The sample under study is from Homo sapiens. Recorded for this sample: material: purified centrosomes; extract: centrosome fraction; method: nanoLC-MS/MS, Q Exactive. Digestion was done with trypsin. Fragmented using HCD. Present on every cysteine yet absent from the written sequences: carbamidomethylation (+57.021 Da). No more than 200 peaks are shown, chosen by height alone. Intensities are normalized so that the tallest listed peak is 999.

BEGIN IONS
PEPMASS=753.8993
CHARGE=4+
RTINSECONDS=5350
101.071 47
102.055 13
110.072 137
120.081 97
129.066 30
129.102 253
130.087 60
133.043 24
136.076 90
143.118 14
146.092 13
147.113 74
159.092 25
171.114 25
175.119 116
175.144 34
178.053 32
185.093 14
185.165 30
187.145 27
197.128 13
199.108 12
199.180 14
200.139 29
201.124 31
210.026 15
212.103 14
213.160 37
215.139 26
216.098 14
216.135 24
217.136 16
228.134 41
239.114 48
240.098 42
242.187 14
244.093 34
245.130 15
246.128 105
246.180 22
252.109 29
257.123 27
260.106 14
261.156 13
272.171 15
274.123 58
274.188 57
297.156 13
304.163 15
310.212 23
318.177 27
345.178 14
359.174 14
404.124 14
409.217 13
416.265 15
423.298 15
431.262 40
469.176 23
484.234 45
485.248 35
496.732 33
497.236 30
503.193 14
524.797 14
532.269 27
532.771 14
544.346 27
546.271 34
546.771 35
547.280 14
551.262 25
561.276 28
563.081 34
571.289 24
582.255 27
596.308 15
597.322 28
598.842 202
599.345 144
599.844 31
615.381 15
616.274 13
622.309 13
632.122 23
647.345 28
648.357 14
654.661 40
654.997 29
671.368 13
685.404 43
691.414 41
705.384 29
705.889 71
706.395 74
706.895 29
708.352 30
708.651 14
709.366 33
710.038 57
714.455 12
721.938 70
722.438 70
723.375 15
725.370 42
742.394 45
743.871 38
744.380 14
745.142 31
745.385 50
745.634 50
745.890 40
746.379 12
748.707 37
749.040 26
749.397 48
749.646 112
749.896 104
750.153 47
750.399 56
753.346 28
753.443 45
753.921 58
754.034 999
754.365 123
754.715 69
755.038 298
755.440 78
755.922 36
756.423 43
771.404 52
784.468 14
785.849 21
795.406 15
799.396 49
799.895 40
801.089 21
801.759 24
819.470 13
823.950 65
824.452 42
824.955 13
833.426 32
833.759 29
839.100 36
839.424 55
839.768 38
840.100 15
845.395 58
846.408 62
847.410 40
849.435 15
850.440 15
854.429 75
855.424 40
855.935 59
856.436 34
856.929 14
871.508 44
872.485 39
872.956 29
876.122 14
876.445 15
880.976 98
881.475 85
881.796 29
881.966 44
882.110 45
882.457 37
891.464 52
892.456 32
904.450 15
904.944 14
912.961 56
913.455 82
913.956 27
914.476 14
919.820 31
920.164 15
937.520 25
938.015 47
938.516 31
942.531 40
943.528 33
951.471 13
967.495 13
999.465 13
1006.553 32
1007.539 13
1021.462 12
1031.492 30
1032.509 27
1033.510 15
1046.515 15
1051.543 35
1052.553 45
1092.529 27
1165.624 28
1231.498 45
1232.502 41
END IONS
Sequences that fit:
#1 QQLKDFQNHLNHVVDGLVRPEEVAAR (confidence 0.90)
PTMs: none
Elemental formula: C131H210N42O40
Calculated mass: 3011.5689 Da
Precursor error: -0.3 ppm
Explained intensity: 24%
Taxon: Homo sapiens
Identified fragments: y1 (175.119), y4 (416.265), y7 (771.404), y11(2+) (598.842), y13(2+) (705.889), y15(2+) (823.950), y16(2+) (880.976), y17(2+) (937.520), y22(3+) (839.100), y23(3+) (881.796), b2 (257.123), y12-H2O(2+) (647.345), b2-H2O (239.114), b2-NH3 (240.098), b5-NH3 (596.308), b6-H2O (742.394), b9-H2O(2+) (561.276), b12-NH3(2+) (743.871), a1 (101.071), precursor-H2O(4+) (749.397), precursor-NH3(4+) (749.646), E immonium (102.055), H immonium (110.072), F immonium (120.081), y11(2+) iso1 (599.345), y11(2+) iso2 (599.844), y13(2+) iso1 (706.395), y13(2+) iso2 (706.895), precursor-NH3(4+) iso1 (749.896), precursor-NH3(4+) iso2 (750.153), precursor-NH3(4+) iso3 (750.399), y15(2+) iso1 (824.452), y15(2+) iso2 (824.955), y16(2+) iso1 (881.475), y17(2+) iso1 (938.015), y17(2+) iso2 (938.516)